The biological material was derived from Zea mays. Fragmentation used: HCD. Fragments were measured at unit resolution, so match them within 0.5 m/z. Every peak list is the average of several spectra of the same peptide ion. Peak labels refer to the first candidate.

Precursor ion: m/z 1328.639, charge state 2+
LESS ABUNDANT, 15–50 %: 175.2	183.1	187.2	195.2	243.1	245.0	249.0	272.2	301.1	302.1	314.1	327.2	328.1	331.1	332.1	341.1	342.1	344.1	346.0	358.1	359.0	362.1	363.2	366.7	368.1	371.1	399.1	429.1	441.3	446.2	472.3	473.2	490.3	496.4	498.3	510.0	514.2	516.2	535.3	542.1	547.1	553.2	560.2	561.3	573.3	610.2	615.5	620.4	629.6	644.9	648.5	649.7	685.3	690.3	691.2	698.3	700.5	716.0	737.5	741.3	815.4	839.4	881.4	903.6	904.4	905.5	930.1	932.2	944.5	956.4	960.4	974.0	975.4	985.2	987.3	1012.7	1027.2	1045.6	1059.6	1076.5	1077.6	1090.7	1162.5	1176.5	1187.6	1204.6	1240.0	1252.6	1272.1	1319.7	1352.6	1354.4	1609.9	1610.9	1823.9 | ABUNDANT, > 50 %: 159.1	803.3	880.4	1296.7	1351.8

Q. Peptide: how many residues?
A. Number of residues: 23.

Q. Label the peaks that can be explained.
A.
* 159.1 = imm W
* 183.1 = a2
* 243.1 = y2-NH3
* 331.1 = y3
* 341.1 = b3-NH3
* 358.1 = b3
* 446.2 = y4
* 560.2 = b5
* 561.3 = y5
* 690.3 = y6
* 691.2 = y6 M+1
* 803.3 = y7
* 815.4 = b7-H2O
* 904.4 = y8
* 905.5 = y8 M+1
* 975.4 = y9
* 1059.6 = y10-NH3
* 1076.5 = y10
* 1077.6 = y10 M+1
* 1090.7 = y19-H2O^2
* 1176.5 = b10
* 1187.6 = y11-NH3
* 1204.6 = y11
* 1272.1 = y22^2
* 1319.7 = precursor-H2O^2
* 1351.8 = y12
* 1352.6 = y12 M+1
* 1823.9 = y16

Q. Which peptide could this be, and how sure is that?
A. IPM(ox)TTSWTLEEFQTATLEDDALK 0.99

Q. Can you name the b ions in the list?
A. b3, b5 and b10.

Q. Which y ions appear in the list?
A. y3, y4, y5, y6, y7, y8, y9, y10, y11, y12, y16 and y22.

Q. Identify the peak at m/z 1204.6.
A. The peak at m/z 1204.6 comes from y11, that is, the last 11 residues (QTATLEDDALK), charge 1+.